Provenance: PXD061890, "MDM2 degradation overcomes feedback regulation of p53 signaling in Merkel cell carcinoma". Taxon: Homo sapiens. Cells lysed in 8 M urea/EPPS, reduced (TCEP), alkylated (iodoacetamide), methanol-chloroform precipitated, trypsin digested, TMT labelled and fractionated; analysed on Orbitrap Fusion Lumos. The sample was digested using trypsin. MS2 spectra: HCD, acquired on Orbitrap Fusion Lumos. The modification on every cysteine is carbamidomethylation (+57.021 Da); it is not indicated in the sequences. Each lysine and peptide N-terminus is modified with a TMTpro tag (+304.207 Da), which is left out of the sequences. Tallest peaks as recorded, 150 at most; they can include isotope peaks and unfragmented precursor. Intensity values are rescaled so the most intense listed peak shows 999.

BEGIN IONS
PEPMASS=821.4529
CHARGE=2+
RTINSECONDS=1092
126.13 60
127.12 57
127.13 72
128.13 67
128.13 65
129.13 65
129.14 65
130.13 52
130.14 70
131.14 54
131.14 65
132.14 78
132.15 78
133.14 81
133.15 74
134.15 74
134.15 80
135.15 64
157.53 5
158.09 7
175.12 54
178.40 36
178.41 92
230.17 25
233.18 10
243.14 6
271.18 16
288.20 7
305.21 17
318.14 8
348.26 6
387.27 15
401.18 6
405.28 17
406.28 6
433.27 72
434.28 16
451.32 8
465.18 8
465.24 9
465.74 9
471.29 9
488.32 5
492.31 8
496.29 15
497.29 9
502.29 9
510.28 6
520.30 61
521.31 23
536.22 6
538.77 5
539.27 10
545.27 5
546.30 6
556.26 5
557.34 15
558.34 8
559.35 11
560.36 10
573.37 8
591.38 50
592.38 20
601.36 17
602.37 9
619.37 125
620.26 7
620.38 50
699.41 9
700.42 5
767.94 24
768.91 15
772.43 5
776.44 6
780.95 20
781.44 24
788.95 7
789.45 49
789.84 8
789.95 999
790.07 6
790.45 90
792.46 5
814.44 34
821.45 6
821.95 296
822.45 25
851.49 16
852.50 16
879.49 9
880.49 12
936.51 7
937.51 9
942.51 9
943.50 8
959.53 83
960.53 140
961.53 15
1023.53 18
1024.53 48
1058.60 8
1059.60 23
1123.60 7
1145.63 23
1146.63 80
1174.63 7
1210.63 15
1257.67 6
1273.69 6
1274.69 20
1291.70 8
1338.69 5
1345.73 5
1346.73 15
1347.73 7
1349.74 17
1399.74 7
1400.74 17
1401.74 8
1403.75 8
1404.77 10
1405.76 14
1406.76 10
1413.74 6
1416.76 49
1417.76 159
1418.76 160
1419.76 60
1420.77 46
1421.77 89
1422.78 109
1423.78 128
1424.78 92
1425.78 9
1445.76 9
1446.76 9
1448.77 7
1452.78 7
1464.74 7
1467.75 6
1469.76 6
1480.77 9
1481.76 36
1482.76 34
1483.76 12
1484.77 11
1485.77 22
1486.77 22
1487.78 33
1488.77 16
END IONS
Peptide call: QSVPYGM(+15.99)ATVIR, fairly confident
PTMs: oxidation on M7 | Monoisotopic mass: 1640.8881 Da | Matched intensity: 37% | Bond coverage: 10 of 11 | Source protein: Junctophilin-1 (JPH1, Q9HDC5) | Protein positions: 145-156 | Taxon: Homo sapiens | Precursor neutral mass: 1640.891 Da | Residues whose order the peaks leave open: P4-Y5
Ion assignments: reporter ion at 126.13, reporter ion at 127.12, reporter ion at 127.13, reporter ion at 128.13, reporter ion at 128.13, reporter ion at 129.13, reporter ion at 129.14, reporter ion at 130.13, reporter ion at 130.14, reporter ion at 131.14, reporter ion at 131.14, reporter ion at 132.14, reporter ion at 132.15, reporter ion at 133.14, reporter ion at 133.15, reporter ion at 134.15, reporter ion at 134.15, reporter ion at 135.15, y1-NH3 at 158.09, y1 at 175.12, y2-NH3 at 271.18, y2 at 288.20, cleaved tag at 305.21, y3 at 387.27, a1 at 405.28, a1 13C at 406.28, b1 at 433.27, b1 13C at 434.28, y4-NH3 at 471.29, y4 at 488.32, a2 at 492.31, b2-H2O at 502.29, b2 at 520.30, b2 13C at 521.31, y5 at 559.35, a3 at 591.38, a3 13C at 592.38, b3-H2O at 601.36, b3-H2O 13C at 602.37, b3 at 619.37, b3 13C at 620.38, y7-CH4SO at 699.41, y7-CH4SO 13C at 700.42, parent-CH4SO++ at 789.45, parent++ at 821.45, a5 at 851.49, a5 13C at 852.50, b5 at 879.49, b6 at 936.51, y9-CH4SO at 959.53, y9 at 1023.53, y10-CH4SO at 1058.60, y11-CH4SO at 1145.63